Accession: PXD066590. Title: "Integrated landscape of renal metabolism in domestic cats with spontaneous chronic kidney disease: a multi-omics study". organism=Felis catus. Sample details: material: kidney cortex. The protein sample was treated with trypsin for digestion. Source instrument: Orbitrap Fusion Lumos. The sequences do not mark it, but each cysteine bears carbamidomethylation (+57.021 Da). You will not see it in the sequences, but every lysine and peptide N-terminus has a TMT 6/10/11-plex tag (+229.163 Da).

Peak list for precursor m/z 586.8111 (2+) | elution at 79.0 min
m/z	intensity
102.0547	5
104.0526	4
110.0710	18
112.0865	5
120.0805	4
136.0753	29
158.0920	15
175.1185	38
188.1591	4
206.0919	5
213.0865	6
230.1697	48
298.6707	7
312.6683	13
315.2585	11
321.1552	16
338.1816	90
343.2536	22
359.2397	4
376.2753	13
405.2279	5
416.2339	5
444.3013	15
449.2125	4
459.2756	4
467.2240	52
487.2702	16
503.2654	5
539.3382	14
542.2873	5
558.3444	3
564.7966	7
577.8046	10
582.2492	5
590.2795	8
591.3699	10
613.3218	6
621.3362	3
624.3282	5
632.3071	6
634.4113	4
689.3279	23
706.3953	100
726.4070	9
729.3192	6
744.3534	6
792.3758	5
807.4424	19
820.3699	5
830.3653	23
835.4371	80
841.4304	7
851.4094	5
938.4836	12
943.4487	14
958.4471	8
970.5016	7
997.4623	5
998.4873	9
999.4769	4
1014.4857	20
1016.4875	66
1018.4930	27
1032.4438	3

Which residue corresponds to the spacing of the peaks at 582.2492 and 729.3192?
Delta = 147.0700; match: phenylalanine (F) (residue mass 147.0684).

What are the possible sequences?
LTFDEYR 0.99

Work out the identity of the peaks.
706.3953 b4 | 338.1816 y2 | 835.4371 b5 | 467.2240 y3 | 230.1697 cleaved tag | 175.1185 y1 | 136.0753 imm Y | 830.3653 y6 | 343.2536 b1 | 807.4424 a5 | 321.1552 y2-NH3 | 444.3013 b2 | 158.0920 y1-NH3 | 315.2585 a1 | 577.8046 precursor-H2O++ | 591.3699 b3 | 729.3192 y5 | 102.0547 imm E | 112.0865 imm R-NH3 | 582.2492 y4 | 449.2125 y3-H2O | 120.0805 imm F

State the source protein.
Annexin (ANXA3, A0ABI7Z9A7), residues 357 to 363.

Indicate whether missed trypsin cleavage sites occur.
No, none.